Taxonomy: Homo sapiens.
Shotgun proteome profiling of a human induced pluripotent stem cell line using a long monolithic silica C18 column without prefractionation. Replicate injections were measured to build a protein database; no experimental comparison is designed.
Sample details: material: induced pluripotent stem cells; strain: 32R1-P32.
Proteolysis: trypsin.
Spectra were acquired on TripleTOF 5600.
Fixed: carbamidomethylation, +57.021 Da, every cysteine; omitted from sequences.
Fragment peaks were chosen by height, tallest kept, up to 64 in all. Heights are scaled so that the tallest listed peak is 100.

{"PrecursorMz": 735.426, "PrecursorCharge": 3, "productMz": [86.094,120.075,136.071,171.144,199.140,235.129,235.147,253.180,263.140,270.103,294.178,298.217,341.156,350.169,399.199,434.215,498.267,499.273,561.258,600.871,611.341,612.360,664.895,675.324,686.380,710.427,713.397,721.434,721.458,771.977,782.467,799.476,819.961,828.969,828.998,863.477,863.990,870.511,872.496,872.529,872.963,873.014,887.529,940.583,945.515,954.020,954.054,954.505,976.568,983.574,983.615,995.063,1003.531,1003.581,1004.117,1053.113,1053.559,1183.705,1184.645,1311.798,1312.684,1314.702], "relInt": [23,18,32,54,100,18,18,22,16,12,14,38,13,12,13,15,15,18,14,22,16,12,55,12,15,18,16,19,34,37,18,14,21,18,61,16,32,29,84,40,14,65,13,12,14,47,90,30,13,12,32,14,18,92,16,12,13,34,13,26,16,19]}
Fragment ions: {"434.215": "y4", "887.529": "y8", "600.871": "y11++", "664.895": "y12++", "721.434": "y13++", "828.969": "y15++", "872.496": "y16++", "954.020": "y17++", "1003.581": "y18++", "1053.113": "y19++", "298.217": "b3", "686.380": "y6-NH3", "799.476": "y7-NH3", "870.511": "y8-NH3", "983.574": "y9-NH3", "1183.705": "y11-NH3", "819.961": "y15-H2O++", "863.477": "y16-H2O++", "863.990": "y16-NH3++", "945.515": "y17-NH3++", "995.063": "y18-NH3++", "350.169": "internal-VYS", "86.094": "imm L/I"}
Candidates:
1) VVVYSNTIQSIIAIIRAMGR [99%]
Monoisotopic mass: 2203.2511 Da
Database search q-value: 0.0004
Protein match: Guanine nucleotide-binding protein G(i) subunit alpha-3 (GNAI3, P08754)
Location: 71-90
Observed mass: 2203.256 Da
Stretches of unproven order: N6-T7, S10-I12, A13-R16, A17-R20